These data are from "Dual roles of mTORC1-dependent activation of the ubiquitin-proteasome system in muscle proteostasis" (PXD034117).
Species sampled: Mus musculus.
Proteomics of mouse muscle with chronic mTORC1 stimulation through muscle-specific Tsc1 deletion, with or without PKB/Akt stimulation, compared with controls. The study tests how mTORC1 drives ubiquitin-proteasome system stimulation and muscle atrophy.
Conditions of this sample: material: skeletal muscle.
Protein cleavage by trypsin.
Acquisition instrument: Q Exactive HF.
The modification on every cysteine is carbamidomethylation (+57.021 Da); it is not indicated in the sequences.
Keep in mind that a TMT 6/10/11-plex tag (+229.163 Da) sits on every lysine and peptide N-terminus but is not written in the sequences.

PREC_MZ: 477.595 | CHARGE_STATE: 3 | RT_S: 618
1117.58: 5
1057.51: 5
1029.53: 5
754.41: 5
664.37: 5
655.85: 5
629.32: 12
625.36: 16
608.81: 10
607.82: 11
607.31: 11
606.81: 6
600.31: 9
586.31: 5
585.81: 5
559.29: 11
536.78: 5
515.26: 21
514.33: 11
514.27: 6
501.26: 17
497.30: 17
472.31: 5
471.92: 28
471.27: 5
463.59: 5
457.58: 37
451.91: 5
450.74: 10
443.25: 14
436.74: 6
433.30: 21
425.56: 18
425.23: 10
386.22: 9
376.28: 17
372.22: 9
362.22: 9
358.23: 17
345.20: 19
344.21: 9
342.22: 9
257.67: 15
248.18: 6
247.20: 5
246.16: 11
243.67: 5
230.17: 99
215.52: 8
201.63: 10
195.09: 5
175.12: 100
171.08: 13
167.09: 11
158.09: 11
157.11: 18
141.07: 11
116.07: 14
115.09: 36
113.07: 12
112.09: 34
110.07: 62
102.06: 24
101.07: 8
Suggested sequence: QRQEEEARR
Chance of being right: 99%
Modifications: only the fixed ones | Chemical formula: C54[13C]4H100N21[15N]O20 | Matched intensity: 47% | Bonds covered: 6 of 8 | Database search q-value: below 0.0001 | Neutral mass: 1429.763 Da
Fragment annotation: imm Q at 101.07 | imm E at 102.06 | imm R-17 at 112.09 | y_1-18 at 157.11 | y_1-17 at 158.09 | y_1 at 175.12 | y_3^2+ at 201.63 | whole tag at 230.17 | b_2^2+ at 257.67 | b_1 at 358.23 | b_4^2+ at 386.22 | b_5^2+ at 450.74 | precursor-17^3+ at 471.92 | b_2-17 at 497.30 | y_4-17 at 514.27 | b_2 at 514.33 | b_6^2+ at 515.26 | b_3-17 at 625.36 | b_4-17 at 754.41